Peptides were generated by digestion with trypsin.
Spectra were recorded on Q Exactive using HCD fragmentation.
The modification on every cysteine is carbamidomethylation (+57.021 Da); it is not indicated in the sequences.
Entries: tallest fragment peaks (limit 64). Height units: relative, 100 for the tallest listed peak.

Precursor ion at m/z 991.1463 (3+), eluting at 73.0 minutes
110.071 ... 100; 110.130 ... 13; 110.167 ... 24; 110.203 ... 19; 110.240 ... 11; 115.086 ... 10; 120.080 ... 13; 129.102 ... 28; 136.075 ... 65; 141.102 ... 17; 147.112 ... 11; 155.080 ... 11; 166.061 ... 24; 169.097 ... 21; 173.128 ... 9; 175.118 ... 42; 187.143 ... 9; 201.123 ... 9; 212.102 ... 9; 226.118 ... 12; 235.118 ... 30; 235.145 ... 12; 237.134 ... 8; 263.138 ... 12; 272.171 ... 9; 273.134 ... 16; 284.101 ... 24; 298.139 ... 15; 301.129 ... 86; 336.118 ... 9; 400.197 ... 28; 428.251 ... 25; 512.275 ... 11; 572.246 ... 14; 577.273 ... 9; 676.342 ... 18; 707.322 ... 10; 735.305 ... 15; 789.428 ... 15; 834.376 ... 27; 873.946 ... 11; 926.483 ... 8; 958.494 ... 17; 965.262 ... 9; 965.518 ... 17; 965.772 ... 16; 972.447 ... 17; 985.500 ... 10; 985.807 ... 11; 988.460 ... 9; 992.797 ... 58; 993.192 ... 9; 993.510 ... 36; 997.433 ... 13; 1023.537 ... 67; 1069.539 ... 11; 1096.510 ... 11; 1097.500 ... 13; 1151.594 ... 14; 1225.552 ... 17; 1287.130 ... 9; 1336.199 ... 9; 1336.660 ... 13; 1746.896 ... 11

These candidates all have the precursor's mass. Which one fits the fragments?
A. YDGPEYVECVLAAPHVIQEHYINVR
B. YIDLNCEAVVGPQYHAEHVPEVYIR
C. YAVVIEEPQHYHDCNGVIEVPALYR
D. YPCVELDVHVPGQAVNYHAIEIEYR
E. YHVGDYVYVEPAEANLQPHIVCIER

Answer: E
Count of matched b and y ions: 2 for A, 1 for B, 2 for C, 1 for D and 19 for E.

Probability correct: 0.99
Peak assignments:
y1 +R 175.118
y4 +CIE 577.273
y5 +V 676.342
y6 +I 789.428
y7 +H 926.483
y8 +P 1023.537
y8^2 512.275
y9 +Q 1151.594
y15 1746.896
y15^2 873.946
y18^2 +YVE 1069.539
b2 +YH 301.129
b3 +V 400.197
b5 +GD 572.246
b6 +Y 735.305
b7 +V 834.376
b8 +Y 997.433
b9 +V 1096.510
b10 +E 1225.552
a2 273.134
internal PA-CO 141.102
internal PA 169.097
internal QP 226.118
internal PH 235.118
internal YV-CO 235.145
internal HV 237.134
internal YV 263.138
internal EPA 298.139
internal GDY 336.118
immonium H 110.071
immonium Y 136.075